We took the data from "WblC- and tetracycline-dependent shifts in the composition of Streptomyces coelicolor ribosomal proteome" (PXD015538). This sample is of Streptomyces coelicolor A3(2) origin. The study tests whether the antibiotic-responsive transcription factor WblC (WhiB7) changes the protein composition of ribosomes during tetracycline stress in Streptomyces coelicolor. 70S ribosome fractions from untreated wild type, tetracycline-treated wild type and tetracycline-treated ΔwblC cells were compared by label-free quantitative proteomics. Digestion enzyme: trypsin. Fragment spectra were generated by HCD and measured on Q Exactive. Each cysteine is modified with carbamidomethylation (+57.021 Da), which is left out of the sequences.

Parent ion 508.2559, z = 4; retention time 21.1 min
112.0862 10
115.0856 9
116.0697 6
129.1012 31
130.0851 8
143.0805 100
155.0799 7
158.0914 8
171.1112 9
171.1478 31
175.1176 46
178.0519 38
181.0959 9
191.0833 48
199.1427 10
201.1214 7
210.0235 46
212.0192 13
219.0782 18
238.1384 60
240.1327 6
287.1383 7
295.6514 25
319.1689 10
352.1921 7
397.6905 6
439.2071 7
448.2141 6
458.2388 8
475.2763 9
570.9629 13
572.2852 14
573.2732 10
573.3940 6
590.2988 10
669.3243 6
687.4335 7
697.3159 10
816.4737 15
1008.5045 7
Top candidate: SMTPGERQEPTIIN[Deamidated]GSRR 90%
Chemical formula: C82H140N28O30S
Calculated mass: 2029.0011 Da
Error: -3.2 ppm
Share of listed intensity explained: 43%
Bonds covered: 6 of 17
From protein: Signal recognition particle protein (ffh, O69874)
Organism: Streptomyces coelicolor
Precursor neutral mass: 2028.994 Da
Residues the ladder does not order: S1-M2, P4-I12, G15-R17
Identified fragments: 175.1176 -> y1 | 238.1384 -> y4^2+ | 590.2988 -> y5 | 295.6514 -> y5^2+ | 352.1921 -> y6^2+ | 570.9629 -> y15^3+ | 219.0782 -> b2 | 158.0914 -> y1-NH3 | 458.2388 -> y4-NH3 | 572.2852 -> y5-H2O | 573.2732 -> y5-NH3 | 287.1383 -> y5-NH3^2+ | 191.0833 -> a2 | 155.0799 -> int. PG | 697.3159 -> int. PGERQE | 112.0862 -> R-NH3 immonium